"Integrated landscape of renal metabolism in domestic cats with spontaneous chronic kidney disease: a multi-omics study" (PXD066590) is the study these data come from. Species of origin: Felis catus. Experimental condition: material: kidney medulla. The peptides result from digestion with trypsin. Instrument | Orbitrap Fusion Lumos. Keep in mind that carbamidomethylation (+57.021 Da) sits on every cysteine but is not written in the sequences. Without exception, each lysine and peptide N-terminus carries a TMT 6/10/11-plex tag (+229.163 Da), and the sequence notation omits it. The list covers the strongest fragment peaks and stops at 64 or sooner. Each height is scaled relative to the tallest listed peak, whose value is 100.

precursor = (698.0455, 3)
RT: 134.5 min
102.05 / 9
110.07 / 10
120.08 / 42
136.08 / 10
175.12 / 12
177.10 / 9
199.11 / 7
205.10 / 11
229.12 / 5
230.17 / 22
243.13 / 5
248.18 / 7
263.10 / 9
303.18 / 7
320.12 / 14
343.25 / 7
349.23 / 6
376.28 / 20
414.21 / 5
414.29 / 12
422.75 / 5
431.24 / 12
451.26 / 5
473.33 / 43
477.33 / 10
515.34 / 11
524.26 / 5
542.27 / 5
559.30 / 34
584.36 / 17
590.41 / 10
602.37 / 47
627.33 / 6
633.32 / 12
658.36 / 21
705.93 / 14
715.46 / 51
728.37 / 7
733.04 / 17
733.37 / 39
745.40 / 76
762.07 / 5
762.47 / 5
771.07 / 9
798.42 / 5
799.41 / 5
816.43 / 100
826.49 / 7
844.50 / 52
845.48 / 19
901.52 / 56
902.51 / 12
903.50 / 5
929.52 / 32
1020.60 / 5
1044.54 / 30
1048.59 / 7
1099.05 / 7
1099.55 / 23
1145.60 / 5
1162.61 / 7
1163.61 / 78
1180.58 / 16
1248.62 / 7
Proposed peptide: LATSLEGFDIASVQQQR, high, 99%
PTMs: only the fixed ones
Theoretical neutral mass: 2091.1163 Da
Precursor mass error: -0.8 ppm
Bond coverage: 16 of 16
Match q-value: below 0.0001
Protein's organism: Felis catus
Precursor neutral mass: 2091.115 Da
Peak labels:
ion	m/z
imm(E)	102.05
imm(F)	120.08
y1	175.12
internal GF-CO	177.10
internal GF	205.10
internal DI	229.12
cleaved tag	230.17
internal LE	243.13
internal FD	263.10
y2	303.18
internal GFD	320.12
b1	343.25
y3-NH3	414.21
b2	414.29
y3	431.24
b3	515.34
y4-NH3	542.27
y4	559.30
b4-H2O	584.36
b4	602.37
y5	658.36
b5	715.46
y6-NH3	728.37
y6	745.40
y7-H2O	798.42
y7-NH3	799.41
y7	816.43
b6-H2O	826.49
b6	844.50
b7	901.52
y8	929.52
a8	1020.60
y9	1044.54
b8	1048.59
b9-H2O	1145.60
b9	1163.61
y11	1248.62